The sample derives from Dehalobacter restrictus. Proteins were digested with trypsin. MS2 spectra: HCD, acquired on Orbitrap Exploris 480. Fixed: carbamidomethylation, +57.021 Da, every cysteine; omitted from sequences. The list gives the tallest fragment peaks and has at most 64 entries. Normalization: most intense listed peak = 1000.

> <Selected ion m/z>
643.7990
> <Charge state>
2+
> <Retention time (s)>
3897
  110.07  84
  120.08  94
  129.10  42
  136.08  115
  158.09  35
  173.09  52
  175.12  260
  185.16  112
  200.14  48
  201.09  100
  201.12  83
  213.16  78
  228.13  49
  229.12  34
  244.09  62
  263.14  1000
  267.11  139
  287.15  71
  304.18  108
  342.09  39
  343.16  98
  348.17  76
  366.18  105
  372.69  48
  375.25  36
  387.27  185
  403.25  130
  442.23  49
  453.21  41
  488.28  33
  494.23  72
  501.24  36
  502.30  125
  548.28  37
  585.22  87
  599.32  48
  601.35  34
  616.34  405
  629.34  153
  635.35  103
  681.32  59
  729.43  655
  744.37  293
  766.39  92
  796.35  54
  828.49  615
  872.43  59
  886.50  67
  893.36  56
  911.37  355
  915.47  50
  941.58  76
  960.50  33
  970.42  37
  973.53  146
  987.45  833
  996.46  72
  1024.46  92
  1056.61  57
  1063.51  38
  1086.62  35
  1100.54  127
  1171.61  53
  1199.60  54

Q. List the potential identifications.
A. HEVSLDDDIPF
Est. probability: 99%

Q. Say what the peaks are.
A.
mz,ion
110.07,immonium H
120.08,immonium F
263.14,y2
267.11,b2
348.17,b3-H2O
366.18,b3
453.21,b4
548.28,b5-H2O
681.32,b6
796.35,b7
893.36,b8-H2O
911.37,b8
996.46,a9
1024.46,b9

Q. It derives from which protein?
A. Single-stranded DNA-binding protein (ssb, A0A857DN77), residues 124 to 134.

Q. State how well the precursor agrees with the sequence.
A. Error +0.6 ppm vs. calculated m/z 643.7986.

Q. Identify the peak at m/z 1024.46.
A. m/z 1024.46 corresponds to b9, i.e. the first 9 residues (HEVSLDDDI), charge 1+.

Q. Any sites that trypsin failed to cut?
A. No missed sites.